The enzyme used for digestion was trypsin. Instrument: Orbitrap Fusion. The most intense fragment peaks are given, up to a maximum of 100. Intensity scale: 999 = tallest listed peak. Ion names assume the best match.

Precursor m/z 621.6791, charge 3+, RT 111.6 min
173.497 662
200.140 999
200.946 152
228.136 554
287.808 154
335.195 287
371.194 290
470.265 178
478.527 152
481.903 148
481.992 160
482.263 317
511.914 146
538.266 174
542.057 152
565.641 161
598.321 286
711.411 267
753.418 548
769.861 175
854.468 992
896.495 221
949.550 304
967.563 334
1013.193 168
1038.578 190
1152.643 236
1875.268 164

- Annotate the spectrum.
  335.195 [y3], 482.263 [y4], 753.418 [y7], 854.468 [y8], 967.563 [y9], 1038.578 [y10], 1152.643 [y11], 228.136 [b2], 470.265 [b4], 598.321 [b5], 711.411 [b6], 896.495 [b8], 949.550 [y9-H2O], 200.140 [a2], 371.194 [internal-LEQ]

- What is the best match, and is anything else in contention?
  NILEQINALTGTLFTSK (very high)

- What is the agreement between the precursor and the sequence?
  Theoretical m/z 621.6789; mass error +0.3 ppm.

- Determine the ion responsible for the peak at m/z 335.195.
  The peak at m/z 335.195 is assigned to y3, which represents the last 3 residues (TSK), charge 1+.